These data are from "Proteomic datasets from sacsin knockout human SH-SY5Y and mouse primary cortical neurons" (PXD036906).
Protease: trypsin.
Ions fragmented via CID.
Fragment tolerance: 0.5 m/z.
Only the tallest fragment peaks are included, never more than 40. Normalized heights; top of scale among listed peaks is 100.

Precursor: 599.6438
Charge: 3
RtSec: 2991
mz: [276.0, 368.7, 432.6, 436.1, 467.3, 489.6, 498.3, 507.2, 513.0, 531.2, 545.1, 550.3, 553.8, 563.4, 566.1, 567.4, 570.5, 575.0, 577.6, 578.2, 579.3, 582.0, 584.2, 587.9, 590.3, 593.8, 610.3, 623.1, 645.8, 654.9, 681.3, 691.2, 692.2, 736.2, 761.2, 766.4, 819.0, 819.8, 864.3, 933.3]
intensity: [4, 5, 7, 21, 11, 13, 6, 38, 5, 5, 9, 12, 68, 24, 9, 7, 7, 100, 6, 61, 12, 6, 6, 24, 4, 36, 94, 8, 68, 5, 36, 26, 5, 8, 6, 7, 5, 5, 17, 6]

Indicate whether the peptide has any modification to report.
Yes (a TMT 6/10/11-plex tag on the N-terminus and carbamidomethylation on C11).

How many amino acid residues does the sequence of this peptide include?
13 residues.

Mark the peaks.
ion	m/z
y2 +TR	276.0
y3 +C(cam)	436.1
y4 +A	507.2
y5 +A	578.2
y6 +L	691.2
y8 +NQ	933.3
y8(2+)	467.3
y9(2+) +Q	531.2
y10(2+) +L	587.9
b3 +(tmt)-TYE	623.1
b4 +L	736.2
b5 +Q	864.3
b6(2+) +N	489.6
b7(2+) +Q	553.8
b8(2+) +L	610.3
b9(2+) +A	645.8
b10(2+) +A	681.3
b7-H2O(2+) or b7-NH3(2+)	545.1
prec-H2O(3+)	593.8
y5 iso1	579.3
y6 iso1	692.2

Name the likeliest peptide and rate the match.
* (tmt)-TYELQNQLAAC(cam)TR (99%)

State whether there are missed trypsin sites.
Missed sites: 0.